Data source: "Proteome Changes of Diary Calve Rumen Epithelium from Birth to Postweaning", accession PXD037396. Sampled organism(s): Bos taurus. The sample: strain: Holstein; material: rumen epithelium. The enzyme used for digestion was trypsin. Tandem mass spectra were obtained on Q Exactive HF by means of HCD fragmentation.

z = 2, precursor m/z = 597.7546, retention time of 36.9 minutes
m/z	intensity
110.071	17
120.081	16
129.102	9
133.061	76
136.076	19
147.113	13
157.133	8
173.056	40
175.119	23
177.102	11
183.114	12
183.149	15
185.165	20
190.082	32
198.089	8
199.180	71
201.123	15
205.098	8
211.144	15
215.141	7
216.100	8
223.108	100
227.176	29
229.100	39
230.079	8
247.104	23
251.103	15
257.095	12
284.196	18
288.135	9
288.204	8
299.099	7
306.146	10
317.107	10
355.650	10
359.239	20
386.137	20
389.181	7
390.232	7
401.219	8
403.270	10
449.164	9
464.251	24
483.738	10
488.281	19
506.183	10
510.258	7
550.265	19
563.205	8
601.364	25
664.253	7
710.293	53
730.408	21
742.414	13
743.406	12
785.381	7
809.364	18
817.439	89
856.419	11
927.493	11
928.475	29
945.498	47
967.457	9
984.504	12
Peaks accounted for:
- 147.113: y_1
- 390.232: y_4
- 550.265: y_5
- 710.293: y_6
- 355.650: y_6^2
- 809.364: y_7
- 257.095: b_2
- 386.137: b_3
- 129.102: y_1-H2O
- 229.100: a_2
Interpretation: C[Pyro-carbamidomethyl]IEVC[Carbamidomethyl]C[Carbamidomethyl]GSVK
Certainty: about even
Measured neutral mass: 1193.495 Da